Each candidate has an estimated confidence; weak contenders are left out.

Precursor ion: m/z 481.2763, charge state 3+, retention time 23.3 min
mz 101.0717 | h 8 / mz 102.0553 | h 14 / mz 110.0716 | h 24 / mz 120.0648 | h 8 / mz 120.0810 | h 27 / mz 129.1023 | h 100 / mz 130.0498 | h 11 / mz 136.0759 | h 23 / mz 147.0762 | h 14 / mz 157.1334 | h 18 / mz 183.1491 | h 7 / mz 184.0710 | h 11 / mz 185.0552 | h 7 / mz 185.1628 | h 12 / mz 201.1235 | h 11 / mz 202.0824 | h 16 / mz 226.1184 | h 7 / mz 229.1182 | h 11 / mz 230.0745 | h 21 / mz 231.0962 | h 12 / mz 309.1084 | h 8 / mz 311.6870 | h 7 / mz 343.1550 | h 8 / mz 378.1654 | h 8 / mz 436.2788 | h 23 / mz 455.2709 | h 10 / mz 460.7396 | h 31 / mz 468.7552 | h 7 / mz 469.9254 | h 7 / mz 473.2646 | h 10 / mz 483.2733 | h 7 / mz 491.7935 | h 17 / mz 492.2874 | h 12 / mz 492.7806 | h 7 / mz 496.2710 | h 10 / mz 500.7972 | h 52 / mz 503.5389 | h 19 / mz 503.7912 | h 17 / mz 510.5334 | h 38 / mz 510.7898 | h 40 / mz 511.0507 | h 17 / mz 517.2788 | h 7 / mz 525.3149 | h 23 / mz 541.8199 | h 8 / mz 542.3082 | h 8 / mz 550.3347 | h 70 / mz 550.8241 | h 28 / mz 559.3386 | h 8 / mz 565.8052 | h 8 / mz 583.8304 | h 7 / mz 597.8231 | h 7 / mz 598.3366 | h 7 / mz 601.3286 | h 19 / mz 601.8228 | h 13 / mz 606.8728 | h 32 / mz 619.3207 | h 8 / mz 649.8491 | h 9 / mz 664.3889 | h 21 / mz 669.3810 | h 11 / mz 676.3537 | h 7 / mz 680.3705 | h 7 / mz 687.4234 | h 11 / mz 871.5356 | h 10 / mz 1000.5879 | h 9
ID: NDLVEALKRKQQ [confident, 99%]
Elemental formula: C61H108N20O20
Calculated monoisotopic mass: 1440.8049 Da
Error: +1.5 ppm
Intensity explained: 35%
Backbone bonds with an ion: 8 of 11
Protein match: F-actin-capping protein subunit beta (CAPZB, P47756)
Organism: Homo sapiens
Neutral mass: 1440.807 Da
Stretches of unproven order: A6-L7, R9-Q11
Peak labels: 147.08: y1; 559.34: y4; 687.42: y5; 871.54: y7; 436.28: y7++; 1000.59: y8; 500.80: y8++; 550.33: y9++; 606.87: y10++; 664.39: y11++; 230.07: b2; 343.16: b3; 130.05: y1-NH3; 542.31: y4-NH3; 491.79: y8-H2O++; 492.29: y8-NH3++; 541.82: y9-NH3++; 202.08: a2; 101.07: Q immonium; 102.06: E immonium

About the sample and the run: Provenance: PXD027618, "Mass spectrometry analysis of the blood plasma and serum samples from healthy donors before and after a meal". organism=Homo sapiens. Healthy donors gave serum before a meal and 3, 5, 7 and 9 h after a meal to follow how microbiota-derived (non-human) peptides in the bloodstream change over time after food intake. Serum peptidomes were searched against a combined human and human-microbiota protein database. The sample: material: blood serum; clinical group: healthy; extract: endogenous peptides (below 10 kDa ultrafiltrate, C18 desalted). Digestion protocol: none (no protease). Source instrument: Q Exactive HF.